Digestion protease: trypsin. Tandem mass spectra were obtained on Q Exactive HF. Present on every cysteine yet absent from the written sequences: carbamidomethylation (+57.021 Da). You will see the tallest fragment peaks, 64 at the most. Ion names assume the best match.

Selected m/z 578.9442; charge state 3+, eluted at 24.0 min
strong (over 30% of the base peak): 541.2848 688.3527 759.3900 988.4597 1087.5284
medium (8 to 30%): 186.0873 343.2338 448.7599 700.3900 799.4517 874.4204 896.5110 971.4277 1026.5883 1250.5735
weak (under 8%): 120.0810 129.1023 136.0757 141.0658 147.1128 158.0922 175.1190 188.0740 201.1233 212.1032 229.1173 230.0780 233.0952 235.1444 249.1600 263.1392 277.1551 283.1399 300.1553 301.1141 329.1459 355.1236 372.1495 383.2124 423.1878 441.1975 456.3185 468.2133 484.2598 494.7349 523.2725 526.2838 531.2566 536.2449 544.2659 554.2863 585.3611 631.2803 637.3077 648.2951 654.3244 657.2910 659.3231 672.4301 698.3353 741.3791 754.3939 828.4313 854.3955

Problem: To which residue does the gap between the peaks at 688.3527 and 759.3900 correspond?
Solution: The interval measures 71.0373 and matches alanine (A), residue mass 71.0371.

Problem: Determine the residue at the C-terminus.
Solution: Arginine, symbol R.

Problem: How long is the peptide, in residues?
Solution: Peptide length = 16 residues.

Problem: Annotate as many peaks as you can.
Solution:
y(1)+	175.12
y(3)+	383.21
y(4)+	484.26
y(5)+	541.28
y(6)+	688.35
y(7)+	759.39
y(8)+	874.42
y(9)+	988.46
y(9)++	494.73
y(10)+	1087.53
y(10)++	544.27
y(11)+	1250.57
b(2)+	186.09
b(4)+	372.15
b(6)+	648.30
y(5)-H2O+	523.27
y(7)-H2O+	741.38
y(9)-NH3+	971.43
b(4)-NH3+	355.12
b(5)-NH3+	468.21
b(6)-NH3+	631.28
a(2)+	158.09
internal DL-CO	201.12
internal DL	229.12
internal ND	230.08
internal YV-CO	235.14
internal LY-CO	249.16
internal YV	263.14
internal LY	277.16
internal ADL	300.16
internal NAD	301.11
internal VND	329.15
imm F	120.08
imm Y	136.08

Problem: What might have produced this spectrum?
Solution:
1. ANADLYVNDAFGTAHR - very high, 99%

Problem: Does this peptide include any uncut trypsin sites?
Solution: No missed cleavages.